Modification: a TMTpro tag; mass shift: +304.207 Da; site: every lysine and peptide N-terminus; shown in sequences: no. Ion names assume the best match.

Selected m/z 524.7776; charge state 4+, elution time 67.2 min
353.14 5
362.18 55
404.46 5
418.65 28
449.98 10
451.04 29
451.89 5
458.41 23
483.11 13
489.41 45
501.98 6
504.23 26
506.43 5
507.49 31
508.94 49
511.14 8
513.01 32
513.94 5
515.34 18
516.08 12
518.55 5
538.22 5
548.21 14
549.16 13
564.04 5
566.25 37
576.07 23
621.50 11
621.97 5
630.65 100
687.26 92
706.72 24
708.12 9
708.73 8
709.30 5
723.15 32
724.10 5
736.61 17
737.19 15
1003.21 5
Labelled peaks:
m/z 451.04: y1
m/z 508.94: y6++
m/z 566.25: y7++
m/z 630.65: y8++
m/z 687.26: y9++
m/z 458.41: y9+++
m/z 507.49: y10+++
m/z 576.07: b3
m/z 723.15: b4
m/z 362.18: b4++
m/z 418.65: b5++
m/z 483.11: b6++
m/z 548.21: a3
m/z 451.89: y1 iso1
m/z 724.10: b4 iso1
Possible identities:
1) TLGM[Oxidation]IENNHADEK (99%)
Mods: oxidation on M4; Calculated mass: 2095.0865 Da; Precursor error: -2.5 ppm; Share of listed intensity explained: 64%; Bonds covered: 6 of 12; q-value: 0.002; Precursor neutral mass: 2095.081 Da; Residues the ladder does not order: T1-G3, N8-E12

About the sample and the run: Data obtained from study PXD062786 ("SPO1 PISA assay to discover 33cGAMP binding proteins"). Source organism: Bacillus phage SPO1. Experimental condition: material: phage-infected cell lysate; extract: soluble protein after heat treatment (PISA); multiplexed conditions: buffer control, 3′3′-cGAMP 200 µM, 3′3′-cGG 200 µM; heat gradient 48–58 °C. Enzyme: trypsin. The measurements used Orbitrap Eclipse as the mass spectrometer and CID for fragmentation. Low-resolution MS/MS; allow 0.5 m/z on fragment masses.